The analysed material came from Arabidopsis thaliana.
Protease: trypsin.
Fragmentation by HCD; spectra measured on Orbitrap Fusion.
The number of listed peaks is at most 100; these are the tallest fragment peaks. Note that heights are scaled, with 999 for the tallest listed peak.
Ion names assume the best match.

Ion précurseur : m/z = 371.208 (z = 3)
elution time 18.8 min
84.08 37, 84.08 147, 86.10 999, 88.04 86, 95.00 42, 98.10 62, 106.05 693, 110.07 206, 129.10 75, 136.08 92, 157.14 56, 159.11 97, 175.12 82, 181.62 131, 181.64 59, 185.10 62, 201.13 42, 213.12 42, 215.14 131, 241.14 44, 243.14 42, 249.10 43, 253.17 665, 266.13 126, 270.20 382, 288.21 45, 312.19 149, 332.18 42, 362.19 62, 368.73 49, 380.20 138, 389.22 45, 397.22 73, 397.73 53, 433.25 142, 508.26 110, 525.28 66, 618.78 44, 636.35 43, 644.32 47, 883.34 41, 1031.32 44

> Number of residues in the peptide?
Its length is 10 residues.

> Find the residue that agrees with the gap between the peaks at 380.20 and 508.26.
The gap amounts to 128.06; the matching residue is glutamine (Q) at residue mass 128.06.

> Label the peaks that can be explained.
y1+ = 106.05; b2+ = 243.14; b3+ = 380.20; b4+ = 508.26; b5+ = 636.35; b6++ = 362.19; y1-H2O+ = 88.04; y2-H2O+ = 201.13; a2+ = 215.14; int(HQ) = 266.13; immonium K-NH3 = 84.08; immonium L/I = 86.10; immonium H = 110.07

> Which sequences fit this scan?
LEHQKSVAIS [almost certain, 99%]

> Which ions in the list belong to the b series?
b2, b3, b4, b5 and b6.

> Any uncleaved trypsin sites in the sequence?
It contains 1, located after K5.